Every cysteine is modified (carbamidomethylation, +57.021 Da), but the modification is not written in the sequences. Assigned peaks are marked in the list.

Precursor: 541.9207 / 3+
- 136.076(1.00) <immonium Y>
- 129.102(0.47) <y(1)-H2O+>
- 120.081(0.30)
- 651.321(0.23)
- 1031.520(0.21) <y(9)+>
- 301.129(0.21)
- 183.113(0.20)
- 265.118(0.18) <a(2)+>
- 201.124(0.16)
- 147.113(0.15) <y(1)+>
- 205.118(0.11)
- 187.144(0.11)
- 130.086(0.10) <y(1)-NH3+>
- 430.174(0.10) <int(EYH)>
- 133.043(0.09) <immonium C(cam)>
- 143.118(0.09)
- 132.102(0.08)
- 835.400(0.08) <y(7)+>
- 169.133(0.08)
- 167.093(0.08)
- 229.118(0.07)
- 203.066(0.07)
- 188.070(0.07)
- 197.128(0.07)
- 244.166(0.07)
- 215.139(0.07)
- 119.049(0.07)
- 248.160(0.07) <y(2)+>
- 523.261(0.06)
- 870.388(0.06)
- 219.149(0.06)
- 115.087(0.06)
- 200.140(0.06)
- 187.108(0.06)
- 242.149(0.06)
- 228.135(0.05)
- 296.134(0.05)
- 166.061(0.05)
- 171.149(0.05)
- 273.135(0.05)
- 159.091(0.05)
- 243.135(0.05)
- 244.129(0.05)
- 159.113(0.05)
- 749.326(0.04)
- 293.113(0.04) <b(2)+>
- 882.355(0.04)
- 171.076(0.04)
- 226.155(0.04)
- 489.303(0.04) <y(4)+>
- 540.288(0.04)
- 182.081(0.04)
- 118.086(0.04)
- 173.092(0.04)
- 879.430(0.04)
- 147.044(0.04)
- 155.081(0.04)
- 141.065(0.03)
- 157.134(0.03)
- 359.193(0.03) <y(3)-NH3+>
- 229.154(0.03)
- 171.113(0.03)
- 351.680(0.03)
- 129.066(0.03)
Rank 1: YEYHPVCADLQTK (0.99)
Modifications: only the fixed ones
Monoisotopic mass: 1622.7399 Da
Precursor error: +0.2 ppm
Source protein: MICOS complex subunit Mic19 (Chchd3, Q9CRB9)
Protein positions: 177-189
Protein's organism: Mus musculus
Residues whose order the peaks leave open: Y1-E2, Y3-H4, P5-V6, C7-D9, L10-Q11

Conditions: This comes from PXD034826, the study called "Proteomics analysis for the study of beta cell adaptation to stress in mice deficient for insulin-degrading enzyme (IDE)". Organism: Mus musculus. The protease used was trypsin. Analysis was carried out on timsTOF. Fragments with a clear isotope pattern were recalculated as singly charged ions.